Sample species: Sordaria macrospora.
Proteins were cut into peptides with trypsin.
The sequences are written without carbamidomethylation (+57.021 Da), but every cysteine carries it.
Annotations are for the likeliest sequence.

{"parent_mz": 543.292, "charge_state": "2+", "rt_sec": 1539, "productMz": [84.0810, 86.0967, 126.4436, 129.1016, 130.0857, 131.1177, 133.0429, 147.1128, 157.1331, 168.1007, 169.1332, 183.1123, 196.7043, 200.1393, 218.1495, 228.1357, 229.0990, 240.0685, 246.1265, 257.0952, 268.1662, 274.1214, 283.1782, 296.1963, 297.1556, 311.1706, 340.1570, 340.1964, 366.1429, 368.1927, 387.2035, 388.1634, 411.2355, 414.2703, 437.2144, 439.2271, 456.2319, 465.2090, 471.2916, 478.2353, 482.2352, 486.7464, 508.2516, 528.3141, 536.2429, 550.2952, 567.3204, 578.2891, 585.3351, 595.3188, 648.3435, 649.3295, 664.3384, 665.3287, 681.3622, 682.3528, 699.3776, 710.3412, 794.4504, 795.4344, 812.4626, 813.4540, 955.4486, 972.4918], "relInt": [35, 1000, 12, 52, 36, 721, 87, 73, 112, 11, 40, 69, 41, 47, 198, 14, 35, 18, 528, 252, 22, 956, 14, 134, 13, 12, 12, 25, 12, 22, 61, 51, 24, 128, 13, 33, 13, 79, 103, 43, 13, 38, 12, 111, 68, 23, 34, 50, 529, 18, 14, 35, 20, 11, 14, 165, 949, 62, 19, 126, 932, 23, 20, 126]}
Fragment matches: y1 = 147.1128; y2 = 218.1495; y4 = 414.2703; y5 = 471.2916; y6 = 528.3141; y7 = 585.3351; y8 = 699.3776; y9 = 812.4626; y10 = 972.4918; y10^2 = 486.7464; b2 = 274.1214; b3 = 387.2035; y1-18 = 129.1016; y1-17 = 130.0857; y2-18 = 200.1393; y8-17 = 682.3528; y9-17 = 795.4344; y10-17^2 = 478.2353; a2 = 246.1265; int(LN) = 228.1357; int(PVA) = 268.1662; int(GGPV) = 311.1706; int(CLN) = 388.1634; imm. K-17 = 84.0810; imm. L/I = 86.0967; imm. C(cam) = 133.0429
Candidate: LCLNGGGPVAK (confidence 99%)
Mods: only the fixed ones | Molecular formula: C46H80N14O14S | Share of listed intensity explained: 75% | Observed mass: 1084.569 Da | Residues whose order the peaks leave open: P8-V9